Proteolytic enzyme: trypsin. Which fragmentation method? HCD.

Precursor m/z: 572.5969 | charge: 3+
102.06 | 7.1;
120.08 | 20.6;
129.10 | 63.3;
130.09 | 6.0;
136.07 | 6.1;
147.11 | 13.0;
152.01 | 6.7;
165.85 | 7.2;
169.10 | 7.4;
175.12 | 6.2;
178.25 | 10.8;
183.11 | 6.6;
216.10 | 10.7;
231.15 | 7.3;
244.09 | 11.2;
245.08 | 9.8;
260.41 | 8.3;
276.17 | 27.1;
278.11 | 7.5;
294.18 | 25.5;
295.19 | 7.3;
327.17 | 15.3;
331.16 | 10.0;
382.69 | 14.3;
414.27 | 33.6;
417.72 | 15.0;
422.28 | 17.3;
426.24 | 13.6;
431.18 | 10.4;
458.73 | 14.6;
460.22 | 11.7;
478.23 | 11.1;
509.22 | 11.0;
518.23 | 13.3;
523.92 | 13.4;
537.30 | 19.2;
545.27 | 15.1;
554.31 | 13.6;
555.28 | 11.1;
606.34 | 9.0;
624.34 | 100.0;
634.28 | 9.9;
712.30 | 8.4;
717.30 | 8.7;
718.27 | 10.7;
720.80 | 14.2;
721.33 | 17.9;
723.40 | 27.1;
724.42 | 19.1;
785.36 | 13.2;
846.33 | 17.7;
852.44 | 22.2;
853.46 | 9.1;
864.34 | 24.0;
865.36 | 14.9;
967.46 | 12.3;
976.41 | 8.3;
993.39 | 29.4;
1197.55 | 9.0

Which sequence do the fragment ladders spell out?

Precursor (3+) at m/z 572.5969: neutral mass 1714.769 Da.

Stepping through the y ions from the C-terminus, beginning from water plus a proton (19.018):
y1 147.11: +128.09 = K
y2 294.18: +147.07 = F
y3 422.28: +128.10 = K
y4 537.30: +115.02 = D
y5 624.34: +87.04 = S
y6 723.40: +99.06 = V
y7 852.44: +129.04 = E
y8 967.46: +115.02 = D
Subtract the last y ion from the whole peptide (MH+): 748.32 = a gap (residues unknown)

b series read N-terminus first; origin at a proton (1.007):
b2 276.17: +275.16 = possibly F + K (order not shown)
b 634.28: +358.11 = a gap (residues unknown)
b 864.34: +230.06 = possibly D + D
b 993.39: +129.05 = E

b 634.28 plus y 967.46 differs from the neutral mass plus two protons by 115.04 = possibly D

What the steps support is [275.16][358.11][115.04]DEVSDKFK; they leave the rest open.

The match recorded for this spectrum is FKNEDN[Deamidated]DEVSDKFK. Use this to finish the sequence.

275.16 = FK (calculated 275.163)
358.11 = NED (calculated 358.112)
115.04 = N[Deamidated] (calculated 115.027)
Calculated mass 1714.769 Da; observed 1714.769 Da.

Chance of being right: 90%
Alternative assignments: FKN[Deamidated]EDNDEVSDKFK (prob. 5%)
Peak labels, assuming the first:
y(5)+ 624.34
y(1)-H2O+ 129.10
b(8)+ 993.39
b(2)+ 276.17
y(6)+ 723.40
y(2)+ 294.18
b(7)+ 864.34
y(7)+ 852.44
imm(F) 120.08
y(4)+ 537.30
b(7)-H2O+ 846.33
y(3)+ 422.28
y(7)-H2O++ 417.72
y(12)++ 720.80
y(1)+ 147.11
y(8)+ 967.46
int NE 244.09
int SDKF 478.23
int NE-CO 216.10
b(5)+ 634.28
int ED 245.08
y(10)+ 1197.55
y(5)-H2O+ 606.34
y(12)-NH3++ 712.30
imm(E) 102.06
y(1)-NH3+ 130.09